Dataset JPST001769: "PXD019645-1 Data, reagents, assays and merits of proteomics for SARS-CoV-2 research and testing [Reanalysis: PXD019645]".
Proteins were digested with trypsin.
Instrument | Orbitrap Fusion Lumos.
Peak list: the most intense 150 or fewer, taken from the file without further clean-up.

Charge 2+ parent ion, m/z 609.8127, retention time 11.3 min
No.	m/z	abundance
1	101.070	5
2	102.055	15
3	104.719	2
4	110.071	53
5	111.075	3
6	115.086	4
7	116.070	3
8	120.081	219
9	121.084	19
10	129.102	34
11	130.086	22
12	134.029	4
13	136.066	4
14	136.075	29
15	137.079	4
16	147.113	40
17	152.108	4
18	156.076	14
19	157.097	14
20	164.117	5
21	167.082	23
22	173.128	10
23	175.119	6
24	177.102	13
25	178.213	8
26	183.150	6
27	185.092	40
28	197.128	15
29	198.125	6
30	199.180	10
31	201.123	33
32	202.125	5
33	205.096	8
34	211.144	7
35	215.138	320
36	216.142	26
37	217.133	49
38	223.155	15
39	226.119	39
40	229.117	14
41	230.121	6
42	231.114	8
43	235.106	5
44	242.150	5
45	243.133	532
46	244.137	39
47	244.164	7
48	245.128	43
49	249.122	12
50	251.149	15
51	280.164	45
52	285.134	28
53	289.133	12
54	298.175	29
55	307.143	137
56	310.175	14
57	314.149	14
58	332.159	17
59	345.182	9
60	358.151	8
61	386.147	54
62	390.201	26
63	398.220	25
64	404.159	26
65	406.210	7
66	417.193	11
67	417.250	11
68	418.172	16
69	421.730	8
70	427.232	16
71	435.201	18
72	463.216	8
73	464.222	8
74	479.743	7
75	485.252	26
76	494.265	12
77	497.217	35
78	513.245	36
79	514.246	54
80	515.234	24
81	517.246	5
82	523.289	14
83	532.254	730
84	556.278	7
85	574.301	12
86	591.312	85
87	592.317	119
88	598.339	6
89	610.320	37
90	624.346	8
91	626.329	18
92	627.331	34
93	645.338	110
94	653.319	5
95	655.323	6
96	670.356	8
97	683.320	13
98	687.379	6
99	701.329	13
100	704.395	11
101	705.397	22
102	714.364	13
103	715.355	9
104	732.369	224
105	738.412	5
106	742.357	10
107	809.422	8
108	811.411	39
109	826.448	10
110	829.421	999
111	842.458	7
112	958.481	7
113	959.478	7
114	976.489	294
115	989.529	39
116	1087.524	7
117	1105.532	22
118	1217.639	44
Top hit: LEFPSLPQC(+57.02)K, probability 99%
PTMs: carbamidomethylation on C9; Chemical formula: C55H87N13O16S; Matched intensity: 80%; Backbone bonds with an ion: 9 of 9; Precursor neutral mass: 1217.611 Da; Stretches of unproven order: none
Peak labels: y1 = 147.11, y2 = 307.14, y3 = 435.20, y4 = 532.25, y5 = 645.34, y6 = 732.37, y7 = 829.42, y8 = 976.49, y9 = 1105.53, b2 = 243.13, b3 = 390.20, y1-H2O = 129.10, y1-NH3 = 130.09, y2-H2O = 289.13, y3-H2O = 417.19, y3-NH3 = 418.17, y4-H2O = 514.25, y6-H2O = 714.36, y7-H2O = 811.41, y7-H2O++ = 406.21, y8-H2O = 958.48, y8-H2O++ = 479.74, y9-H2O = 1087.52, b5-H2O = 556.28, a2 = 215.14, int PS-CO = 157.10, int PS-H2O = 167.08, int SL-CO = 173.13, int LP-CO = 183.15, int PS = 185.09, int PQ-CO = 198.13, int SL = 201.12, int LP = 211.14, int FP-CO = 217.13, int PQ = 226.12, int FP = 245.13, int PSL-H2O = 280.16, int PSL = 298.18, int FPS-H2O = 314.15, int FPS = 332.16, int PQC(+57.02) = 386.15, int PSLPQ = 523.29, int PSLPQC(+57.02) = 683.32, imm Q = 101.07, imm E = 102.06, imm F = 120.08, imm F isotope = 121.08, int SL isotope = 202.13, a2 isotope = 216.14, b2 isotope = 244.14, y8-H2O isotope = 959.48